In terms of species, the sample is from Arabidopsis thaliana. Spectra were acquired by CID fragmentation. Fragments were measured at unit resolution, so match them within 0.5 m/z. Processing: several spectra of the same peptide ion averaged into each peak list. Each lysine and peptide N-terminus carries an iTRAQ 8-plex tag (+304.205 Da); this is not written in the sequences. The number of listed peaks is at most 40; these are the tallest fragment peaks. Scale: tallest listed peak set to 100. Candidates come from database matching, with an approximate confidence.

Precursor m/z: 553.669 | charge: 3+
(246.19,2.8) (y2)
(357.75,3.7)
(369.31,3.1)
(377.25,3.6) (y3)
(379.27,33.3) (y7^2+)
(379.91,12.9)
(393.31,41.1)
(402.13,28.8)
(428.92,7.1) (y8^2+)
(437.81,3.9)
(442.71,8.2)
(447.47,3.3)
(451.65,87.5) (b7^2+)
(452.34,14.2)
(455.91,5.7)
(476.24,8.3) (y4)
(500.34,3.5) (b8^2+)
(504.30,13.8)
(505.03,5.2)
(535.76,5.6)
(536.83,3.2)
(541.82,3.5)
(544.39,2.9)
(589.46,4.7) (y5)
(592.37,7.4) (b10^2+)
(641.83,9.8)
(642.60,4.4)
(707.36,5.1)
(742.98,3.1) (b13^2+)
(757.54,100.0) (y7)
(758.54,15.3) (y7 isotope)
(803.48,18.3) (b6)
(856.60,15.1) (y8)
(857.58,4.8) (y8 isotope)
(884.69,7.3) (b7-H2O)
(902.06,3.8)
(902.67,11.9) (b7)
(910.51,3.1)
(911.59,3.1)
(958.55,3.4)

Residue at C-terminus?
R (arginine).

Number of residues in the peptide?
14 residues.

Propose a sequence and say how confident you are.
1. AIAATAVPALVMAR 99%

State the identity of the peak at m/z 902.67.
m/z 902.67 represents b7, namely the first 7 residues (AIAATAV), charge 1+.

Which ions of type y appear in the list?
y2, y3, y4, y5, y7 and y8.